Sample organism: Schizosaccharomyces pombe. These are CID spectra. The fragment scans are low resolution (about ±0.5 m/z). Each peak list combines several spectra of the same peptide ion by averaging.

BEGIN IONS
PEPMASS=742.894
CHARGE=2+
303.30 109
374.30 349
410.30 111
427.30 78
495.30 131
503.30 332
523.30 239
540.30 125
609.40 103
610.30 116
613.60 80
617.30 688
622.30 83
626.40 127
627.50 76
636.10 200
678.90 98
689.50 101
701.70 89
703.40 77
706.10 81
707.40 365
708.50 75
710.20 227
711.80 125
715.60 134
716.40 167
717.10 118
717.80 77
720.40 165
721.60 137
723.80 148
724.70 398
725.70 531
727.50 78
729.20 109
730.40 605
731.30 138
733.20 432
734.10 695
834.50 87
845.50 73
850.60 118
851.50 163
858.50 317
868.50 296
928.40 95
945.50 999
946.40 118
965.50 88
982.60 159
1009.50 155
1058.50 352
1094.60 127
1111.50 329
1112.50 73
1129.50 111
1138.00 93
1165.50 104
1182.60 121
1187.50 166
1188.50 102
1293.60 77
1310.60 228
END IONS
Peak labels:
ion	m/z
y2+ +QR	303.30
y3+ +A	374.30
y4+ +E	503.30
y5+ +N	617.30
y6+ +L	730.40
y7+ +Q	858.50
y8+ +S	945.50
y9+ +L	1058.50
y10+ +A	1129.50
y11++ +N	622.30
y12++ +L	678.90
b5+	427.30
b6+ +L	540.30
b9+ +SQL	868.50
b10+ +N	982.60
b11+ +E	1111.50
b12+ +A	1182.60
b13+ +Q	1310.60
b5-NH3+	410.30
b6-NH3+	523.30
b7-H2O+	609.40
b7-NH3+	610.30
b9-NH3+	851.50
b10-NH3+	965.50
b11-NH3+	1094.60
b12-NH3+	1165.50
b13-NH3+	1293.60
a8+	727.50
precursor-H2O++	734.10
y6+ isotope	731.30
y8+ isotope	946.40
First choice: GALNALSQLNEAQR, very high, 99%
Mods: none
Theoretical neutral mass: 1483.7743 Da
Bond coverage: 12 of 13
Source protein: Serine racemase (sry1, O59791)
Protein's organism: Schizosaccharomyces pombe
Stretches of unproven order: G1-A2